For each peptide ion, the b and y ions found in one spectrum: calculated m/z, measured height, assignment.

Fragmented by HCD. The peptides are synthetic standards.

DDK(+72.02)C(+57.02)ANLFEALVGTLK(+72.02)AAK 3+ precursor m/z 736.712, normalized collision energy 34
147.11; 9% y1
218.15; 10% y2
231.06; 2% b2
289.19; 21% y3
352.22; 1% y6 2+
430.27; 2% y8 2+
431.18; 21% b3
489.30; 23% y4
602.39; 11% y5
703.43; 17% y6
760.46; 100% y7
859.52; 56% y8
972.61; 16% y9
1043.65; 11% y10
1172.69; 8% y11
1319.76; 2% y12

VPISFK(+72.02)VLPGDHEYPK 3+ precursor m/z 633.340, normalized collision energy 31
147.11; 20% y1
197.13; 20% b2
244.17; 21% y2
310.21; 6% b3
337.17; 4% y5 2+
372.72; 19% b6 2+
394.68; 3% y6 2+
397.24; 4% b4
407.23; 13% y3
423.19; 1% y7 2+
471.72; 47% y8 2+
528.26; 5% y9 2+
536.27; 4% y4
544.31; 3% b5
577.80; 2% y10 2+
673.33; 6% y5
677.85; 4% y11 2+
681.87; 1% b12 2+
744.43; 45% b6
788.36; 3% y6
794.90; 10% y13 2+
827.93; 2% b14 2+
843.50; 16% b7
845.38; 18% y7
851.45; 1% y14 2+
942.43; 100% y8
956.58; 1% b8
1055.52; 14% y9
1154.58; 8% y10
1501.77; 1% y12

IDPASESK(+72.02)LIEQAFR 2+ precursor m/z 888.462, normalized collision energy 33
175.12; 41% y1
229.12; 30% b2
322.19; 13% y2
326.17; 6% b3
393.22; 17% y3
397.21; 5% b4
484.24; 4% b5
521.28; 36% y4
613.28; 3% b6
650.33; 60% y5
700.31; 3% b7
763.41; 67% y6
774.41; 17% y13 2+
876.49; 72% y7
900.43; 6% b8
1013.51; 4% b9
1076.61; 39% y8
1163.64; 89% y9
1292.68; 41% y10
1379.72; 100% y11
1450.75; 33% y12
1547.81; 23% y13
1662.83; 1% y14

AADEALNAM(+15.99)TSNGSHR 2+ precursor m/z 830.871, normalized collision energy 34
143.08; 28% b2
175.12; 55% y1
258.11; 82% b3
312.18; 28% y2
387.15; 90% b4
456.23; 29% y4
458.19; 72% b5
545.74; 13% y10 2+
570.27; 26% y5
571.27; 28% b6
602.28; 10% y11 2+
657.31; 75% y6
756.35; 21% b8
758.35; 94% y7
905.39; 52% y8
976.43; 73% y9
1090.47; 100% y10
1091.47; 65% b11
1203.55; 51% y11
1274.59; 15% y12

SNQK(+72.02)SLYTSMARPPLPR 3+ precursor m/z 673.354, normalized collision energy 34
175.12; 55% y1
202.08; 13% b2
272.17; 13% y2
330.14; 6% b3
512.79; 4% y9 2+
541.26; 4% b9 2+
563.31; 13% y10 2+
579.36; 15% y5
642.30; 9% b11 2+
644.85; 39% y11 2+
701.39; 32% y12 2+
744.90; 100% y13 2+
844.96; 52% y14 2+
908.99; 17% y15 2+

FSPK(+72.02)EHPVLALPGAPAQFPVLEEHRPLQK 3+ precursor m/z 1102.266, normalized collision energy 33
147.11; 7% y1
332.16; 4% b3
485.31; 14% y4
575.32; 4% y9 2+
589.81; 4% b10 2+
641.41; 12% y5
673.38; 27% y11 2+
746.92; 12% y12 2+
758.91; 7% b14 2+
778.47; 21% y6
798.38; 29% b6
894.99; 21% y15 2+
907.51; 13% y7
994.50; 6% b8
1007.55; 20% y18 2+
1036.55; 24% y8
1107.58; 8% b9
1149.64; 21% y9
1178.62; 23% b10
1248.71; 9% y10
1254.21; 6% y23 2+
1291.70; 38% b11
1345.76; 100% y11
1445.78; 7% b13
1492.83; 19% y12
1516.82; 34% b14
1620.89; 6% y13
1788.98; 12% y15

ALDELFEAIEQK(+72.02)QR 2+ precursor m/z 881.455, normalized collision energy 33
175.12; 31% y1
185.13; 21% b2
300.16; 29% b3
303.18; 13% y2
429.20; 29% b4
503.29; 15% y3
542.28; 7% b5
631.35; 28% y4
689.35; 3% b6
760.39; 61% y5
818.39; 9% b7
873.48; 45% y6
889.43; 4% b8
944.52; 58% y7
1073.56; 68% y8
1220.63; 100% y9
1333.71; 23% y10
1462.75; 4% y11
1577.78; 10% y12